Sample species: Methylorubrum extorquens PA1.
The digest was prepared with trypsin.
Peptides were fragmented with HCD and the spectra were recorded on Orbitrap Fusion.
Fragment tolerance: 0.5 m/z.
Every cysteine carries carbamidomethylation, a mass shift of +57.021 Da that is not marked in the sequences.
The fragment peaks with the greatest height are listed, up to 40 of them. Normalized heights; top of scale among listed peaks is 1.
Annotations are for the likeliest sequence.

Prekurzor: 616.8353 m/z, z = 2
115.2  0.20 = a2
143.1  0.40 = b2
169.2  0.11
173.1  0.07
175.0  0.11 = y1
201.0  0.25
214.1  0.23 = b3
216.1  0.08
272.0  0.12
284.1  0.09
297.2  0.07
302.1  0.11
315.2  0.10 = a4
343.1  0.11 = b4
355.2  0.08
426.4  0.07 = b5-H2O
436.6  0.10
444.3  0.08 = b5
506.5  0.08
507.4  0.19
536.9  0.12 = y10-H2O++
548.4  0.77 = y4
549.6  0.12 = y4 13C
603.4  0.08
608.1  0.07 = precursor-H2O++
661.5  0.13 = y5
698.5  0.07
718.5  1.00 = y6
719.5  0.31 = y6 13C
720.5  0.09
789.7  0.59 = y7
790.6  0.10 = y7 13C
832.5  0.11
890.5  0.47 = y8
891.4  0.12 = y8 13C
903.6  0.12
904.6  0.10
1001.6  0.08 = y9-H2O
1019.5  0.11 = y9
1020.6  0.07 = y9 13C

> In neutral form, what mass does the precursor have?
1231.656 Da. Working: subtract the proton mass 1.00728 from the m/z, then multiply by 2.

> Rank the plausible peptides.
AAAETAGLPLYR 99%

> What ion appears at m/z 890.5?
m/z 890.5 is assigned as y8, that is, the last 8 residues (TAGLPLYR), charge 1+.

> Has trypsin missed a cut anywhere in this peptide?
Missed sites: 0.

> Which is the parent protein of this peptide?
Enolase (eno, A9W6G9), residues 121 to 132.